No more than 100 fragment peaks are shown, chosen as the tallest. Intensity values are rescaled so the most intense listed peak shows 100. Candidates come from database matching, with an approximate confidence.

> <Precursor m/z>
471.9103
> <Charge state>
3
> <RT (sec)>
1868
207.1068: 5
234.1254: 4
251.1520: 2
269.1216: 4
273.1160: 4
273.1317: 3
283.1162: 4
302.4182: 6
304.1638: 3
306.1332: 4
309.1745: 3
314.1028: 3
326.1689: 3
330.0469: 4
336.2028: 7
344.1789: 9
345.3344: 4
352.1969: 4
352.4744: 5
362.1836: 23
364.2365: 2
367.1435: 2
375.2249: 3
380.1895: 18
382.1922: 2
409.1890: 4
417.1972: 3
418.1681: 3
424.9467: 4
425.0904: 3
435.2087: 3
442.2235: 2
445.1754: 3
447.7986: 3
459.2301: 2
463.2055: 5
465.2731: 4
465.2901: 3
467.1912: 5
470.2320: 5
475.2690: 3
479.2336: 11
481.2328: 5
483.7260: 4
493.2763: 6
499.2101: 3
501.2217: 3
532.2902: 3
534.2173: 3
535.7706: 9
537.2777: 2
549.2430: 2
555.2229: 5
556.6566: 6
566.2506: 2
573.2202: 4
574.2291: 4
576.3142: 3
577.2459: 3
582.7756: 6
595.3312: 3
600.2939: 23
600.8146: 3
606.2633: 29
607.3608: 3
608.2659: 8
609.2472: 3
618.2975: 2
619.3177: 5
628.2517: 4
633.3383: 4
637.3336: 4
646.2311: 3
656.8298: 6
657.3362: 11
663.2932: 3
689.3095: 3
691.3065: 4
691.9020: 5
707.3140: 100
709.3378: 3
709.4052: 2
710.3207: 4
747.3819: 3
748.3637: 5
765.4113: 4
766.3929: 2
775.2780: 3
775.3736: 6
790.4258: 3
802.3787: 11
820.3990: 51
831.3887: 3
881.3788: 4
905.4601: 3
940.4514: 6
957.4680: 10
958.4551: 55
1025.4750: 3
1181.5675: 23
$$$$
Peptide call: TIEIHLTGNMER
Match probability: 99%
Alternative assignments: none found
Mods: none; Calculated mass: 1412.7082 Da; Precursor mass error: +0.6 ppm; Intensity explained: 52%; Bond coverage: 10 of 11; Protein: Multicopper oxidase PcoA (CCNA_01015, A0A0H3C598); Precursor neutral mass: 1412.709 Da; Order taken from the database: E11-R12
Peak annotations: internal IH 251.1520, y2 304.1638, b3-H2O 326.1689, b3 344.1789, internal HLT 352.1969, internal EIH-H2O 362.1836, internal IHL 364.2365, internal EIH 380.1895, y3-H2O 417.1972, y3-NH3 418.1681, y3 435.2087, y8-H2O^2 470.2320, y8^2 479.2336, internal IEIH 493.2763, y9^2 535.7706, y4 549.2430, b5-H2O 576.3142, y10^2 600.2939, y5 606.2633, y11^2 656.8298, y6-H2O 689.3095, y6 707.3140, y7-H2O 802.3787, y7 820.3990, y8 957.4680, y10-H2O 1181.5675

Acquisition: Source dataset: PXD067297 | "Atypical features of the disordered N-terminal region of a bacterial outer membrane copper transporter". Derived from Caulobacter vibrioides NA1000. Recorded for this sample: strain: NA1000; medium: PYE. For digestion, trypsin was used. MS/MS acquired on timsTOF Pro.